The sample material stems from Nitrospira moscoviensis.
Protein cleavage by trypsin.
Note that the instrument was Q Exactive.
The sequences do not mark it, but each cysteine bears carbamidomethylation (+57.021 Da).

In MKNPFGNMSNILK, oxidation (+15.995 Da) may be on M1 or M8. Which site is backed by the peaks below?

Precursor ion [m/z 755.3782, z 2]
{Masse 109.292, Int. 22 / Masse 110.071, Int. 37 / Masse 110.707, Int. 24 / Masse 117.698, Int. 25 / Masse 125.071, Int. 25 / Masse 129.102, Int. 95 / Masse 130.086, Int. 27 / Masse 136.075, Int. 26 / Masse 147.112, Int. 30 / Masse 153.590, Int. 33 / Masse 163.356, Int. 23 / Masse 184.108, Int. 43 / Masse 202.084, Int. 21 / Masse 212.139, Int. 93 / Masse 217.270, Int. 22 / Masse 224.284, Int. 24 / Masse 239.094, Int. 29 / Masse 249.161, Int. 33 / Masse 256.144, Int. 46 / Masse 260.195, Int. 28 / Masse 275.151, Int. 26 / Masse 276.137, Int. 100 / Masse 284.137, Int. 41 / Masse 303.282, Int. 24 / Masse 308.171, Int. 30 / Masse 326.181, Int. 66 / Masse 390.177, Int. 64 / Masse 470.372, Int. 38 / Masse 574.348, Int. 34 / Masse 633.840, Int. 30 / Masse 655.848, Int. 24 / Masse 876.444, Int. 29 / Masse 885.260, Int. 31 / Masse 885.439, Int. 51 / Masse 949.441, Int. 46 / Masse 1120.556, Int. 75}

The position is M1, as in M(+15.99)KNPFGNMSNILK. Agreement with b2 at 276.137, b3 at 390.177 and y10 at 1120.556 is found for M1 but not for M8.

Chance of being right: 99%
Peak identities:
- 129.102: y1-H2O
- 130.086: y1-NH3
- 147.112: y1
- 212.139: b2-CH4SO
- 260.195: y2
- 276.137: b2
- 326.181: b3-CH4SO
- 390.177: b3
- 574.348: y5
- 876.444: y8
- 1120.556: y10